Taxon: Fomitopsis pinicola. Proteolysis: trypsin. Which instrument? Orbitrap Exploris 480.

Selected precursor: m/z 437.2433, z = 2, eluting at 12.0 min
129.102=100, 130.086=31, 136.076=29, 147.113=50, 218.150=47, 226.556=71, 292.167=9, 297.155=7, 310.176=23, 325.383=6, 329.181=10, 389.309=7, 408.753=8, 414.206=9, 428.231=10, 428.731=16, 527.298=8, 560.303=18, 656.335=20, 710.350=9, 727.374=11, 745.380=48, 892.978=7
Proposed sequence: KGQGGVEAK (confident)
PTMs: none
Molecular formula: C36H64N12O13
Monoisotopic mass: 872.4716 Da
Explained intensity: 70%
Backbone bonds with an ion: 6 of 8
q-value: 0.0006
Neutral mass: 872.472 Da
Order not shown by the fragments: G2-Q3
Labelled peaks: y1-H2O at 129.102 | y1-NH3 at 130.086 | y1 at 147.113 | y2 at 218.150 | b3-NH3 at 297.155 | y3-H2O at 329.181 | b5 at 428.231 | p-NH3++ at 428.731 | b6 at 527.298 | y6 at 560.303 | b7 at 656.335 | b8-NH3 at 710.350 | b8 at 727.374 | y8 at 745.380